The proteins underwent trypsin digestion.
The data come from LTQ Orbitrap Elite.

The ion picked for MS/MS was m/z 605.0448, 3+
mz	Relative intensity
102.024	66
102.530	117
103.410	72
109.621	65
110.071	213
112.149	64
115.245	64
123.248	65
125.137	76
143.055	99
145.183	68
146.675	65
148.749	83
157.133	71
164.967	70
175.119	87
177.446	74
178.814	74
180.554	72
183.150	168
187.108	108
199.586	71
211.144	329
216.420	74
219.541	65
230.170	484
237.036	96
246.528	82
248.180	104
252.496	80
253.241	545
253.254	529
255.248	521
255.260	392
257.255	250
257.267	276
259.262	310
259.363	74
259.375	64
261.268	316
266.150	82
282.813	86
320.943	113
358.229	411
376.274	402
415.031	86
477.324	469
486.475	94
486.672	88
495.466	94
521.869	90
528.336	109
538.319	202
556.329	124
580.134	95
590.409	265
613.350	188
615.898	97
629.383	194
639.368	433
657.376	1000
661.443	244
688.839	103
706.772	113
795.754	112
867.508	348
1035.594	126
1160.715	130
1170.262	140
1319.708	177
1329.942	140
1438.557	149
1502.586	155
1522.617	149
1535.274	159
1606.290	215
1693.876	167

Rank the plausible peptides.
[TMT6plex]-GAPTTPLVSVAITK[TMT6plex]
Certainty: very strong
Competing matches: none found

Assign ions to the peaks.
230.170 intact tag
358.229 b_2
376.274 y_1
477.324 y_2
528.336 a_4
538.319 b_4-H2O
556.329 b_4
590.409 y_3
629.383 a_5
639.368 b_5-H2O
657.376 b_5
661.443 y_4
867.508 b_7
1035.594 b_9-H2O